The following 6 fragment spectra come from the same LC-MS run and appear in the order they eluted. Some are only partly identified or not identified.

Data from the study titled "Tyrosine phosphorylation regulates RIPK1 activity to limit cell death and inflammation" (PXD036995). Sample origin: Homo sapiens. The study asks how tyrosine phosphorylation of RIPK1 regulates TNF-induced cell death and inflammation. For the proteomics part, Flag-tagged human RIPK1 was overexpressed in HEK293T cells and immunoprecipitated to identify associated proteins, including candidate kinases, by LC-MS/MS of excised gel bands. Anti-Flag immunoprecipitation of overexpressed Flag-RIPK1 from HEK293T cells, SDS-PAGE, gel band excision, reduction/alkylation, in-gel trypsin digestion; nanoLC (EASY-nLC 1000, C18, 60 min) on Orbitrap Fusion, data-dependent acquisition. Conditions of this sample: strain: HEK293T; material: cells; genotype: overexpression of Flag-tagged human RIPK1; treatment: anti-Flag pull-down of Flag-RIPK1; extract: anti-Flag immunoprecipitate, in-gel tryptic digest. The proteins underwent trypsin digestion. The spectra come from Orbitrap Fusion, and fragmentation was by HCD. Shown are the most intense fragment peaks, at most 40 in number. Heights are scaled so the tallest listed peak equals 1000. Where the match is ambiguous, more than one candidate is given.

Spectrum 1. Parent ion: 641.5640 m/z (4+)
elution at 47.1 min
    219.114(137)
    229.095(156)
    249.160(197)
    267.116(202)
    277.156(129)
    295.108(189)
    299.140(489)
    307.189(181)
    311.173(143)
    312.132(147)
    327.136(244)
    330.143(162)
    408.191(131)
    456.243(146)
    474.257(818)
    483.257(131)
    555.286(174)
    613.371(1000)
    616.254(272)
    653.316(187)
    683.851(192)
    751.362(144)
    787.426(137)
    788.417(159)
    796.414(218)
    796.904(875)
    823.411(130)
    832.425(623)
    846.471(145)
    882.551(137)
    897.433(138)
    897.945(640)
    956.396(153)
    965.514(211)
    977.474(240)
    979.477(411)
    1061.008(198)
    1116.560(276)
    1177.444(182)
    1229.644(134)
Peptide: NGGTLYYMAPEHLNDVN[+0.9840]AKPTEK, probability 60%; NGGTLYYMAPEHLN[+0.9840]DVNAKPTEK, probability 35%
The site of the modification is ambiguous.
Protein: Receptor-interacting serine/threonine-protein kinase 1 (RIPK1, Q13546) | Location: 186-208
Labelled peaks (best match):
  229.10 b3
  249.16 int LY-CO
  277.16 int LY
  299.14 int YY-CO
  312.13 b4-H2O
  327.14 int YY
  330.14 b4
  456.24 y12^3
  474.26 y4
  555.29 y15^3
  653.32 y17^3
  683.85 y12^2
  788.42 y7
  796.90 y14^2
  823.41 y15-H2O^2
  832.43 y15^2
  897.95 y16^2
  979.48 y17^2
  1061.01 y18^2
  1116.56 y10
  1229.64 y11

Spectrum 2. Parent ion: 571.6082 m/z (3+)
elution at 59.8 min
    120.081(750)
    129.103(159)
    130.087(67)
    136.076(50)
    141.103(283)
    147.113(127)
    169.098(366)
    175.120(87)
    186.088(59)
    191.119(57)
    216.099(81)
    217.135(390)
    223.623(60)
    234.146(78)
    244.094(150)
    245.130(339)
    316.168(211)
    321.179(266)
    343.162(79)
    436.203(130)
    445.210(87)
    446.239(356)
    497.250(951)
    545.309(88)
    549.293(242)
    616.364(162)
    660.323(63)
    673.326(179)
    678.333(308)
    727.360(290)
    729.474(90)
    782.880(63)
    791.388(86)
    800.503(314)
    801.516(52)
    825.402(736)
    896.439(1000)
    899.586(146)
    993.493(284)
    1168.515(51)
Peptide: MQSLQLDC[+57.0215]VAVPSSR, carrying a sodium ion in place of a proton (+21.982 Da) at an undetermined site, probability 40%; other, probability 60%
Labelled peaks:
  175.12 y1
  223.62 y4^2
  446.24 y4
  545.31 y5
  727.36 y13^2
  782.88 y14-NH3^2
  791.39 y14^2
  1168.52 b10

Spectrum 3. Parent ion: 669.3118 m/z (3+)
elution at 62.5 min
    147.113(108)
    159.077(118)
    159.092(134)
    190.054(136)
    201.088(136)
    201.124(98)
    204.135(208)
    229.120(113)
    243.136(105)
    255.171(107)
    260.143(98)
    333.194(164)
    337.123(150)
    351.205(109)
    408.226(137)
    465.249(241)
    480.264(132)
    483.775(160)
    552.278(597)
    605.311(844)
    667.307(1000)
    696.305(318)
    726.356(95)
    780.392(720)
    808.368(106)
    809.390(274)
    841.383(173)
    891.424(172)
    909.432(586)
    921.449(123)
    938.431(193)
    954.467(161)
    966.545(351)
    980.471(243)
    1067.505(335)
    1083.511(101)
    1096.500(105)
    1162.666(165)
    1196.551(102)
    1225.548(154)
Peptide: MKSSDFLESAELDSGGFGK at M+1, probability 90%
Elemental formula: C86H133N21O32S | Backbone bonds with an ion: 14 of 18 | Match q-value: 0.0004 | Protein: Receptor-interacting serine/threonine-protein kinase 1 (RIPK1, Q13546) | Location: 12-30
Labelled peaks:
  147.11 y1
  159.08 int SA
  201.09 int AE
  201.12 int LD-CO
  204.14 y2
  229.12 int LD
  243.14 int LE
  260.14 b2
  333.19 y3-H2O
  351.21 y3
  408.23 y4
  465.25 y5
  552.28 y6
  667.31 y7
  696.31 b6
  780.39 y8
  809.39 b7
  891.42 y9-H2O
  909.43 y9
  938.43 b8
  980.47 y10
  1067.51 y11
  1096.50 b10
  1196.55 y12
  1225.55 b11

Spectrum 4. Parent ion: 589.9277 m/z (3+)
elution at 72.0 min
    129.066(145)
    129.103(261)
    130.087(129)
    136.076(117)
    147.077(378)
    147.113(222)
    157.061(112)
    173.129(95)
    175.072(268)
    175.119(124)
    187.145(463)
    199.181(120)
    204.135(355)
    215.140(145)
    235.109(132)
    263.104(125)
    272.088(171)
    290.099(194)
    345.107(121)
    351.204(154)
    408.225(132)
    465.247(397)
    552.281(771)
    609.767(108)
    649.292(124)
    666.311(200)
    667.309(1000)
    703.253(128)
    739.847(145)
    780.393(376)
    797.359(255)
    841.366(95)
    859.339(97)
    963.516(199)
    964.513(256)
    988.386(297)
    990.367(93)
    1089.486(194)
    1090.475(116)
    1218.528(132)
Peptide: SSDFLESAELDSGGFGK plus a sodium ion in place of a proton (+21.982 Da), site not determined, probability 90%
Protein: Receptor-interacting serine/threonine-protein kinase 1 (RIPK1, Q13546) | Location: 14-30
Labelled peaks:
  129.10 y1-H2O
  130.09 y1-NH3
  147.08 a2
  147.11 y1
  157.06 b2-H2O
  175.07 b2
  204.14 y2
  235.11 int DF-CO
  263.10 int DF
  272.09 b3-H2O
  290.10 b3
  351.20 y3
  408.23 y4
  465.25 y5
  552.28 y6
  609.77 y12^2
  649.29 y7-H2O
  666.31 y13^2
  667.31 y7
  739.85 y14^2
  780.39 y8
  797.36 y15^2
  988.39 b9
  1089.49 y11
  1218.53 y12

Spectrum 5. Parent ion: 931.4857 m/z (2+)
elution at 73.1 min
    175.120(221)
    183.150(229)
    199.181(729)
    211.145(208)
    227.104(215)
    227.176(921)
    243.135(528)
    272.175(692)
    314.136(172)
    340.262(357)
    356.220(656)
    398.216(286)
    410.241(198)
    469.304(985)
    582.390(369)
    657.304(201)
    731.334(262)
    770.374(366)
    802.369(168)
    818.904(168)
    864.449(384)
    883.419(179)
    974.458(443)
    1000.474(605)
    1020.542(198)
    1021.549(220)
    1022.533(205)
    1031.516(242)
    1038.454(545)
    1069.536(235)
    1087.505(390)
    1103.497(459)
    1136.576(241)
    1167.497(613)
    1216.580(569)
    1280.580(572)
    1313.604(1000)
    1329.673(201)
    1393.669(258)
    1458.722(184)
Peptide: IILEIIEGM[+15.9949]C[+57.0215]YLH[+57.0215]GK, probability 70%; other, probability 30%
Labelled peaks:
  199.18 a2
  227.18 b2
  340.26 b3
  356.22 int ILE
  398.22 y3
  469.30 b4
  582.39 b5
  974.46 y8-CH4SO
  1038.45 y8
  1103.50 y9-CH4SO
  1167.50 y9
  1216.58 y10-CH4SO
  1280.58 y10
  1329.67 y11-CH4SO
  1393.67 y11

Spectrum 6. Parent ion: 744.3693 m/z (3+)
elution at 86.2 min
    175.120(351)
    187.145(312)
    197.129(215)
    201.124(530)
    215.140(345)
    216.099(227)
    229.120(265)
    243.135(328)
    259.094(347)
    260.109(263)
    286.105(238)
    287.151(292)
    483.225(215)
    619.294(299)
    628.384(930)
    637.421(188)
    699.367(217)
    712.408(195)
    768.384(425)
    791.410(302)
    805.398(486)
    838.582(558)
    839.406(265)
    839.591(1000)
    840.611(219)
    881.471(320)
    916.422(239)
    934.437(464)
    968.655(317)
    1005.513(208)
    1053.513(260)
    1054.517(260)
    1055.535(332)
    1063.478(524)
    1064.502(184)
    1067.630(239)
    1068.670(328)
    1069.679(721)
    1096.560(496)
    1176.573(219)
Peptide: FRP[+15.9949]FYLSQLEESVEEDVK, probability 35%; other, probability 65%
Labelled peaks:
  287.15 b2-NH3
  619.29 y5
  805.40 y7
  916.42 y8-H2O
  934.44 y8
  1055.54 b8
  1063.48 y9
  1176.57 y10